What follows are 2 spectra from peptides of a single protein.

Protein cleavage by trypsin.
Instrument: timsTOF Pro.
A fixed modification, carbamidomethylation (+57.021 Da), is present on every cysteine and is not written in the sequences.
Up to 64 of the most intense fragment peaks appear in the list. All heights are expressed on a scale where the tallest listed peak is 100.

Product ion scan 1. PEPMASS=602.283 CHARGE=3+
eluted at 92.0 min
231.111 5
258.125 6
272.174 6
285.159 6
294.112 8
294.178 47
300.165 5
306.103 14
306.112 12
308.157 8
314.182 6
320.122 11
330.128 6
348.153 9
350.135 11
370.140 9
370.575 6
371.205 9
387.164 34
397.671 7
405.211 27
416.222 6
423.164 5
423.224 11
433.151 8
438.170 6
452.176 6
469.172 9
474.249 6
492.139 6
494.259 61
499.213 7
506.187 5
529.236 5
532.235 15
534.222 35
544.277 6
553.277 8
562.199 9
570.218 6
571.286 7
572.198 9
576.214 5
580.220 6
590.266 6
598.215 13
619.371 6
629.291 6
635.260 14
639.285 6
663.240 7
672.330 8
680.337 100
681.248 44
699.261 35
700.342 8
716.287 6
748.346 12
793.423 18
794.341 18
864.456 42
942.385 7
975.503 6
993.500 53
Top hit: M[+15.9949]ASYETIEAIWAEFK - firm, 99%
Labelled peaks: [(294.178, "y2"), (423.224, "y3"), (494.259, "y4"), (680.337, "y5"), (793.423, "y6"), (864.456, "y7"), (993.500, "y8"), (306.112, "b3"), (469.172, "b4"), (598.215, "b5"), (699.261, "b6"), (405.211, "y3-H2O"), (635.260, "b6-CH4SO"), (681.248, "b6-H2O"), (748.346, "b7-CH4SO"), (794.341, "b7-H2O"), (570.218, "a5"), (348.153, "AEF internal"), (371.205, "AIW internal"), (387.164, "WAE internal")]

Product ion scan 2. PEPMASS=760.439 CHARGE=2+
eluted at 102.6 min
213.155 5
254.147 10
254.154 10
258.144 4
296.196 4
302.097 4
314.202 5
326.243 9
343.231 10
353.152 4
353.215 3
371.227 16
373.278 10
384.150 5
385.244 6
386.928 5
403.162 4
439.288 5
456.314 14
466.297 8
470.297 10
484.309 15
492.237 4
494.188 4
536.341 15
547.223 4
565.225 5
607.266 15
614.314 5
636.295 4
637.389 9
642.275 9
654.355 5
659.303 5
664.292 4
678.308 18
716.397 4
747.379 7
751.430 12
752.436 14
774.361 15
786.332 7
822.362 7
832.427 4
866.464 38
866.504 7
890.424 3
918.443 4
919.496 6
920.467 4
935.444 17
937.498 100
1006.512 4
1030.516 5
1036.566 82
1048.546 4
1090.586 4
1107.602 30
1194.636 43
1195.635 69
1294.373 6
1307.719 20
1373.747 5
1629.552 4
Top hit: VLISAVADNTYLLK - firm, 99%
Labelled peaks: [(373.278, "y3"), (536.341, "y4"), (637.389, "y5"), (751.430, "y6"), (866.464, "y7"), (937.498, "y8"), (1036.566, "y9"), (1107.602, "y10"), (1194.636, "y11"), (1307.719, "y12"), (654.355, "y12++"), (326.243, "b3"), (484.309, "b5"), (1373.747, "b13"), (919.496, "y8-H2O"), (920.467, "y8-NH3"), (1090.586, "y10-NH3"), (466.297, "b5-H2O"), (456.314, "a5"), (258.144, "SAV internal"), (371.227, "ISAV internal"), (385.244, "LISA internal"), (494.188, "DNTY internal")]

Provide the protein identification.
Vitellogenin (LOC115192166, A0A674F724, Salmo trutta).